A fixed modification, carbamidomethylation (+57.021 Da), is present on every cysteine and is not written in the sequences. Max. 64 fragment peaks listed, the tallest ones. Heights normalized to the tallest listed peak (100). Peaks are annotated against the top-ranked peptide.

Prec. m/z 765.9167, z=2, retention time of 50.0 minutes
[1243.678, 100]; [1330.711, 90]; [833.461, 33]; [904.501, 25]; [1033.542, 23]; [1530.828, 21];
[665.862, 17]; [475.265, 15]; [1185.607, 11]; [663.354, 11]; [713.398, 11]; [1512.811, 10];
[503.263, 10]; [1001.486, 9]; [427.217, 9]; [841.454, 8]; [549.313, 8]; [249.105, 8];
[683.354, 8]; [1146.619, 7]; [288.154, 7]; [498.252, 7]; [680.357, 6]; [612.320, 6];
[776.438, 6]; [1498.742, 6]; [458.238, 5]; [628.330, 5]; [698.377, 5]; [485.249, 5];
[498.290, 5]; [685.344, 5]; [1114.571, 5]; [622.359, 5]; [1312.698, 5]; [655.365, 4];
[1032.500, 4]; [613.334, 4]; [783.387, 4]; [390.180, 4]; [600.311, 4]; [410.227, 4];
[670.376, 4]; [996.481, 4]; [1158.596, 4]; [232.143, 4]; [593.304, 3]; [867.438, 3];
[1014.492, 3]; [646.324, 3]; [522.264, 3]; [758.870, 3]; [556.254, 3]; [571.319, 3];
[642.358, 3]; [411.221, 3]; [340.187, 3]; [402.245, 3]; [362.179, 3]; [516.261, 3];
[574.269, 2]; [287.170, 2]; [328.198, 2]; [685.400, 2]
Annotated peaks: 232.143 y2 | 288.154 b3 | 340.187 PIE internal | 402.245 y4 | 411.221 PIEA internal | 427.217 SPIE internal | 498.290 b5 | 549.313 y5 | 613.334 y12-H2O++ | 646.324 y6-NH3 | 663.354 y6 | 665.862 y13++ | 670.376 a7 | 680.357 b7-H2O | 698.377 b7 | 776.438 y7 | 833.461 y8 | 904.501 y9 | 1033.542 y10 | 1146.619 y11 | 1243.678 y12 | 1312.698 y13-H2O | 1330.711 y13 | 1530.828 precursor
Leading candidate: TVSPIEAGLNFAVGR [near certain, 99%]
Monoisotopic mass: 1529.8202 Da | Precursor error: -0.9 ppm | Intensity explained: 66% | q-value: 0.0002 | Source protein: aminomethyltransferase (gcvT, A0A0H3CD57) | Location: 251-265 | Species: Caulobacter vibrioides | Neutral mass: 1529.819 Da | Order taken from the database: T1-V2, A12-V13, G14-R15

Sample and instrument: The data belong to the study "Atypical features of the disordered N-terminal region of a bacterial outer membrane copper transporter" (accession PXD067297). Species sampled: Caulobacter vibrioides NA1000. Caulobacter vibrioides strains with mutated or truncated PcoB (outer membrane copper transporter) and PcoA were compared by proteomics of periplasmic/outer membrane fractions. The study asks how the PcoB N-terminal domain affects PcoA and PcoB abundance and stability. Conditions of this sample: strain: NA1000; medium: PYE. The protease used was trypsin. Acquired on timsTOF Pro.